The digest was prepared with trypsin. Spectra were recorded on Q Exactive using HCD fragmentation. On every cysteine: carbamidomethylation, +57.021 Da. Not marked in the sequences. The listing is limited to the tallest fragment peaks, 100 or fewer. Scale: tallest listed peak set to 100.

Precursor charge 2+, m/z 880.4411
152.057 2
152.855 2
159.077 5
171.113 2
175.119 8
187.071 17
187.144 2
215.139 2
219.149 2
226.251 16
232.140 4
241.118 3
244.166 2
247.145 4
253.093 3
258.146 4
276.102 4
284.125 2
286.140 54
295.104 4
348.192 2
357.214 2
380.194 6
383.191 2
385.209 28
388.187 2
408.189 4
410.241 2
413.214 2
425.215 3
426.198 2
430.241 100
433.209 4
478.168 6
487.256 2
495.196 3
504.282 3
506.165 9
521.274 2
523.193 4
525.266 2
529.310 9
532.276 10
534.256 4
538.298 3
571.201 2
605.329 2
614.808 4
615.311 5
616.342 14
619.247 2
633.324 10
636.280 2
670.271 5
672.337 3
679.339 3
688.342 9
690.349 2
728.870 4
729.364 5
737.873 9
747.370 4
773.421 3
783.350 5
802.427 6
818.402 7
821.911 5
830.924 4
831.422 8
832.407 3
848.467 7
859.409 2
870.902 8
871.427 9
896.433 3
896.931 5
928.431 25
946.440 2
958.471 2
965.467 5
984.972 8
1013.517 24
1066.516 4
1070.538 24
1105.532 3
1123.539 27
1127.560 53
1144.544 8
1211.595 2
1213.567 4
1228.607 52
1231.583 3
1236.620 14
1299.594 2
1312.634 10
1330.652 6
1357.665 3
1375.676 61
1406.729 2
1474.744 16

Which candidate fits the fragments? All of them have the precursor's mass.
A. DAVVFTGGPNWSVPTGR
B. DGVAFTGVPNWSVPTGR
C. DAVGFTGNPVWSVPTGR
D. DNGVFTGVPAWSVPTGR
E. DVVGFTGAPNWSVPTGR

Answer: A

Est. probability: 99%
Fragment matches: y1 +R at 175.12 | y2 +G at 232.14 | y4 +PT at 430.24 | y5 +V at 529.31 | y6 +S at 616.34 | y7 +W at 802.43 | y9 +PN at 1013.52 | y10 +G at 1070.54 | y11 +G at 1127.56 | y12 +T at 1228.61 | y12++ at 614.81 | y13 +F at 1375.68 | y13++ at 688.34 | y14 +V at 1474.74 | y14++ at 737.87 | b2 +DA at 187.07 | b3 +V at 286.14 | b4 +V at 385.21 | b5 +F at 532.28 | b6 +T at 633.32 | b7 +G at 690.35 | b8 +G at 747.37 | b10 +PN at 958.47 | b11 +W at 1144.54 | b12 +S at 1231.58 | b13 +V at 1330.65 | y4-NH3 at 413.21 | y13-H2O at 1357.67 | y13-H2O++ at 679.34 | y14-H2O++ at 728.87 | b6-H2O at 615.31 | b7-H2O at 672.34 | b8-H2O at 729.36 | b12-H2O at 1213.57 | b13-H2O at 1312.63 | a2 at 159.08 | a3 at 258.15 | a4 at 357.21 | a5 at 504.28 | a6 at 605.33 | int AV at 171.11 | int VF-CO at 219.15 | int VF at 247.15 | int VFT at 348.19